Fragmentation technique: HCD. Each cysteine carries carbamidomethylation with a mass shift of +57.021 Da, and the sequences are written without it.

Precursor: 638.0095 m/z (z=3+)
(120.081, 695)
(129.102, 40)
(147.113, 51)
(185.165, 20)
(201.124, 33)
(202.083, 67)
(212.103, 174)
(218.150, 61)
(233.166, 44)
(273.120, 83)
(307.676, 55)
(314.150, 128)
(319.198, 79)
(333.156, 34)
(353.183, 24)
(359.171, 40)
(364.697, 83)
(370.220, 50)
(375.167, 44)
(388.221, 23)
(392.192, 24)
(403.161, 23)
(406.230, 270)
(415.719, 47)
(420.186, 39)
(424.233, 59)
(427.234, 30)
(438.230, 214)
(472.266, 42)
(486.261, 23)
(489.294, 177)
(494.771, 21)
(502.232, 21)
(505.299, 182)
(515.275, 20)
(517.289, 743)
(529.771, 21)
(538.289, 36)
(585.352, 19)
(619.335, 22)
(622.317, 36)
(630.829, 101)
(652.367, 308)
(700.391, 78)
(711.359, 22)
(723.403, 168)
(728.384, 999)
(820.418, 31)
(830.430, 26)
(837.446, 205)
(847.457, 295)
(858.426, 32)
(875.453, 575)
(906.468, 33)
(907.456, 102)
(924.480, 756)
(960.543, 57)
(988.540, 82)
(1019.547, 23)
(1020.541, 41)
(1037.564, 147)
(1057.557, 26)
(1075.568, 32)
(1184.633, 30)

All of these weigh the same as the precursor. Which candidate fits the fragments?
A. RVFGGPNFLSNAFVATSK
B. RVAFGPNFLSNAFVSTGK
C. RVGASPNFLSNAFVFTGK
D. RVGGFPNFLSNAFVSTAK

RVGGFPNFLSNAFVSTAK, option D. Count of matched b and y ions: 20 for A, 2 for B, 2 for C and 23 for D.

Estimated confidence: very high, 99%
Matched peaks:
ion	m/z
b7+	728.384
y9+	924.480
b5+	517.289
Imm-F	120.081
b8+	875.453
y6+	652.367
a8+	847.457
y4+	406.230
b8++	438.230
y8+	837.446
y5+	505.299
a5+	489.294
int PN	212.103
y7+	723.403
y10+	1037.564
y9-NH3+	907.456
b12++	630.829
b7++	364.697
int SNA	273.120
b9+	988.540
y3+	319.198
a7+	700.391
int SN	202.083
y2+	218.150
a9+	960.543
b6++	307.676
y1+	147.113
b4+	370.220
y10-NH3+	1020.541
y1-H2O+	129.102
int FPN	359.171
int SNAF	420.186
b12-NH3++	622.317
b10++	538.289
int NAF	333.156
y9-H2O+	906.468
y2-NH3+	201.124
b10+	1075.568
b8-NH3+	858.426
y8-NH3+	820.418
y11+	1184.633
b10-H2O+	1057.557
y4-H2O+	388.221
b9-NH3++	486.261
y10-H2O+	1019.547
b7-NH3+	711.359
b10-NH3++	529.771
b9++	494.771